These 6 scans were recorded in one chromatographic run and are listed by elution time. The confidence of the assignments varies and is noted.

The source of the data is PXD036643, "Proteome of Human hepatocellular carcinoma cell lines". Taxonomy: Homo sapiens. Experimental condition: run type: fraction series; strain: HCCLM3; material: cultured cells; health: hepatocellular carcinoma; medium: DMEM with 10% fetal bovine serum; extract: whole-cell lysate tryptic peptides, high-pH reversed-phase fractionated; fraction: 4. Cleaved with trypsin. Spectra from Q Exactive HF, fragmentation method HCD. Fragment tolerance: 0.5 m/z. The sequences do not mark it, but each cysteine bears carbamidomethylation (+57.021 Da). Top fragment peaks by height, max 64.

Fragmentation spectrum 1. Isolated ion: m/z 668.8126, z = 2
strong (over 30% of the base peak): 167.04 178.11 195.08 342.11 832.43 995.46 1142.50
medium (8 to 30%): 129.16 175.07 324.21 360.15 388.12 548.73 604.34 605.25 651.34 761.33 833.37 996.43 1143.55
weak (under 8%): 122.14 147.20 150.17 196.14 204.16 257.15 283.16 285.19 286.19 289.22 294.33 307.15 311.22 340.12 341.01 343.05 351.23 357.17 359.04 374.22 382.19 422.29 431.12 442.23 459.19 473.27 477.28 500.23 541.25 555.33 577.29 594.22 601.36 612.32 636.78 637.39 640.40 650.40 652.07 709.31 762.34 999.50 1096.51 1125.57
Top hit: GHFYACQVAQR (confidence 0.99)
Molecular formula: C58H85N19O16S | Calculated mass: 1335.6142 Da | Bonds covered: 9 of 10 | Protein's organism: Homo sapiens
Peak assignments: 175.07 (y1 +R), 374.22 (y3 +AQ), 473.27 (y4 +V), 601.36 (y5 +Q), 761.33 (y6 +C), 832.43 (y7 +A), 995.46 (y8 +Y), 1142.50 (y9 +F), 640.40 (y10^2+ +H), 195.08 (b2 +GH), 342.11 (b3 +F), 285.19 (y2-H2O), 357.17 (y3-NH3), 1125.57 (y9-NH3), 324.21 (b3-H2O), 167.04 (a2), 477.28 (a4), 762.34 (y6 isotope), 833.37 (y7 isotope), 996.43 (y8 isotope), 1143.55 (y9 isotope)

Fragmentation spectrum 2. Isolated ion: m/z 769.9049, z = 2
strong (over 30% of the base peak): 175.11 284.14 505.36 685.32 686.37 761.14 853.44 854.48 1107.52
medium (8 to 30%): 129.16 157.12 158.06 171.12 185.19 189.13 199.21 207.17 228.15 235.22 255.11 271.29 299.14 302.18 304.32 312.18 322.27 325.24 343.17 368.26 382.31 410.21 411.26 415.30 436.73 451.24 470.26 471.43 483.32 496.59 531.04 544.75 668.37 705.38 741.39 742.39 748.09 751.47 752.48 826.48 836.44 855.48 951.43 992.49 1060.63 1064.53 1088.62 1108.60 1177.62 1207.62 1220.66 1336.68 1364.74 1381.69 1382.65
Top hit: STLIDRPAPHFER (confidence 0.99)
Molecular formula: C68H107N21O20 | Calculated mass: 1537.8001 Da | Bonds covered: 9 of 12 | Protein's organism: Homo sapiens
Peak assignments: 175.11 (y1 +R), 451.24 (y3 +FE), 685.32 (y5 +PH), 853.44 (y7 +PA), 505.36 (y8^2+ +R), 189.13 (b2 +ST), 302.18 (b3 +L), 415.30 (b4 +I), 686.37 (b6 +DR), 951.43 (b9 +PAP), 1088.62 (b10 +H), 1364.74 (b12 +FE), 157.12 (y1-H2O), 158.06 (y1-NH3), 992.49 (y8-NH3), 1107.52 (y9-NH3), 1220.66 (y10-NH3), 171.12 (b2-H2O), 284.14 (b3-H2O), 668.37 (b6-H2O), 826.48 (a8), 1060.63 (a10), 1207.62 (a11), 1336.68 (a12), 836.44 (b8-H2O or y7-NH3), 761.14 (p-H2O^2+), 1108.60 (y9-NH3 isotope)

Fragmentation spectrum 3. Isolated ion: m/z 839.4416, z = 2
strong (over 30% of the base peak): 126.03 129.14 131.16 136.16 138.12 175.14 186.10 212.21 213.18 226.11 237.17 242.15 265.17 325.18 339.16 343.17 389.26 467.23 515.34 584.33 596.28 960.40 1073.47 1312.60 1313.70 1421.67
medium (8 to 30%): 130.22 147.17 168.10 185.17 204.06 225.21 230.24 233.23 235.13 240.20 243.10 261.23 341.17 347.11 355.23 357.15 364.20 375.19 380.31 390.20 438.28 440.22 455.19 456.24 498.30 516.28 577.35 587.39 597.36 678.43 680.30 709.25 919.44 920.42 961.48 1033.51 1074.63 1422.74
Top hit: IQTYVLGANNQETVK (confidence 0.99)
Molecular formula: C73H120N20O25 | Calculated mass: 1676.8733 Da | Bonds covered: 6 of 14 | Protein's organism: Homo sapiens
Peak assignments: 147.17 (y1 +K), 347.11 (y3 +TV), 960.40 (y9), 1073.47 (y10 +L), 242.15 (b2 +IQ), 343.17 (b3 +T), 129.14 (y1-H2O), 225.21 (b2-NH3), 325.18 (b3-H2O), 577.35 (a5), 136.16 (immonium Y), 961.48 (y9 isotope), 1074.63 (y10 isotope)

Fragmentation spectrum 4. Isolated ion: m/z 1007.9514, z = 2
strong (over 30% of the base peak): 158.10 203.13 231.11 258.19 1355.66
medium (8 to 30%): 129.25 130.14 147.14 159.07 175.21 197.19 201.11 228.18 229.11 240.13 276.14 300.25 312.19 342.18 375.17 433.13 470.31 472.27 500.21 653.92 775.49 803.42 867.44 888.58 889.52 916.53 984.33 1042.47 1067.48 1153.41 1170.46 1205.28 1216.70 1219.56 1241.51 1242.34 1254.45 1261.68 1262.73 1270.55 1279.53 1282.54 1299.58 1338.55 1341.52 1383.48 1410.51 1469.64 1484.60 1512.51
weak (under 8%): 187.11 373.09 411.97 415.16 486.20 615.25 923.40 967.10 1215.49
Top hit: MVSDINNAWGCLEQVEK, carrying a sodium ion in place of a proton (+21.982 Da) at an undetermined site (confidence 0.90)
Protein's organism: Homo sapiens
Peak assignments: 147.14 (y1 +K), 276.14 (y2 +E), 375.17 (y3 +V), 984.33 (y8), 1170.46 (y9 +W), 1241.51 (y10 +A), 1355.66 (y11 +N), 1469.64 (y12 +N), 231.11 (b2 +MV), 433.13 (b4 +SD), 1512.51 (b13), 258.19 (y2-H2O), 486.20 (y4-NH3), 1338.55 (y11-NH3), 300.25 (b3-H2O), 415.16 (b4-H2O), 203.13 (a2), 1484.60 (a13), 159.07 (immonium W), 1242.34 (y10 isotope)

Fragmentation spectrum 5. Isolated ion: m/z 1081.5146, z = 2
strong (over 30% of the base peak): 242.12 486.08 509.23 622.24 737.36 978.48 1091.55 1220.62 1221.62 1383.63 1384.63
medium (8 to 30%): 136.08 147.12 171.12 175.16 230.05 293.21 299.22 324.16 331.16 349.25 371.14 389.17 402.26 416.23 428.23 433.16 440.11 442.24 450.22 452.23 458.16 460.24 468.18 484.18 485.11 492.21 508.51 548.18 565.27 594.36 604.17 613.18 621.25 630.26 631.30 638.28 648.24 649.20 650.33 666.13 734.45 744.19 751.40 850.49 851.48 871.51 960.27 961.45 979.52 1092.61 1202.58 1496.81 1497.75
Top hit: TN(deam)GDNYLYEIQLSSITSSR (confidence 0.95)
Molecular formula: C92H144N24O36 | Calculated mass: 2161.0175 Da | Bonds covered: 12 of 18 | Protein's organism: Homo sapiens
Peak assignments: 175.16 (y1 +R), 349.25 (y3 +SS), 450.22 (y4 +T), 650.33 (y6 +SI), 737.36 (y7 +S), 850.49 (y8 +L), 978.48 (y9 +Q), 1091.55 (y10 +I), 1220.62 (y11 +E), 1383.63 (y12 +Y), 1496.81 (y13 +L), 389.17 (b4), 666.13 (b6 +NY), 331.16 (y3-H2O), 433.16 (y4-NH3), 961.45 (y9-NH3), 1202.58 (y11-H2O), 371.14 (b4-H2O), 485.11 (b5-H2O), 486.08 (b5-NH3), 648.24 (b6-H2O), 649.20 (b6-NH3), 638.28 (a6), 751.40 (a7), 136.08 (immonium Y), 851.48 (y8 isotope), 979.52 (y9 isotope), 1092.61 (y10 isotope), 1221.62 (y11 isotope), 1384.63 (y12 isotope), 1497.75 (y13 isotope)

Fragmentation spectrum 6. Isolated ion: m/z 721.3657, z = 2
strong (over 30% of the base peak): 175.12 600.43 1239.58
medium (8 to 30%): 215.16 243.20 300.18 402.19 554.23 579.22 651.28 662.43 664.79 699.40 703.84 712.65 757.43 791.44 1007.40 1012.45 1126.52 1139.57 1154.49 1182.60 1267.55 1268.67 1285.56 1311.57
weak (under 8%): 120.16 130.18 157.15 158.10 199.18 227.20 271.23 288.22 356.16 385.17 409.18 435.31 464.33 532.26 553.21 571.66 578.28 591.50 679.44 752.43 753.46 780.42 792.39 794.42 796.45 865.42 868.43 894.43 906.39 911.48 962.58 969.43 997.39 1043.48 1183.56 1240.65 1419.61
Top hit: unidentified